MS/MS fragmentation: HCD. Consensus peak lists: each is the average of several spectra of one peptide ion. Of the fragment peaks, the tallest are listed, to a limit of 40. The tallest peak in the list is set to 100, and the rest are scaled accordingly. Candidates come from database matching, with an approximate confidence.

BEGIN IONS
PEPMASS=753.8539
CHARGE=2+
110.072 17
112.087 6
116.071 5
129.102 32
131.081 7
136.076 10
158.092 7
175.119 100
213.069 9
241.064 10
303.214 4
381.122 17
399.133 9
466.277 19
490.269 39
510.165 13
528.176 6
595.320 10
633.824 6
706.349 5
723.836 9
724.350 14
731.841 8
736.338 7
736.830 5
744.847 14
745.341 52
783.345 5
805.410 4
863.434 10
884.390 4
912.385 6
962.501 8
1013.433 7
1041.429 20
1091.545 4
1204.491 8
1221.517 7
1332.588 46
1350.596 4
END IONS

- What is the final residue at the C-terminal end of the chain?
  Arginine (R).

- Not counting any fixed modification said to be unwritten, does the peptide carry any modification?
  Affirmative: cyclised carbamidomethylation on C1.

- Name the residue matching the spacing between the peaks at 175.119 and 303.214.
  With a residue mass of 128.095, lysine (K) matches the gap of 128.095.

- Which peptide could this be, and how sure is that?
  C[+39.9949]PGTEVREEYKR
Probability: 0.99

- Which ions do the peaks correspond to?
  175.119 = y1 | 303.214 = y2 | 466.277 = y3 | 595.320 = y4 | 490.269 = y7 2+ | 633.824 = y10 2+ | 241.064 = b2 | 399.133 = b4 | 528.176 = b5 | 783.345 = b7 | 912.385 = b8 | 1041.429 = b9 | 1204.491 = b10 | 1332.588 = b11 | 158.092 = y1-NH3 | 706.349 = y5-H2O | 863.434 = y6-NH3 | 962.501 = y7-NH3 | 1091.545 = y8-NH3 | 381.122 = b4-H2O | 510.165 = b5-H2O | 213.069 = a2 | 884.390 = a8 | 1013.433 = a9 | 744.847 = parent-H2O 2+ | 745.341 = parent-NH3 2+ | 112.087 = R-NH3 immonium | 136.076 = Y immonium

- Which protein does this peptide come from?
  Ketol-acid reductoisomerase (NADP(+)) (ilvC, P05793), residues 156 to 167.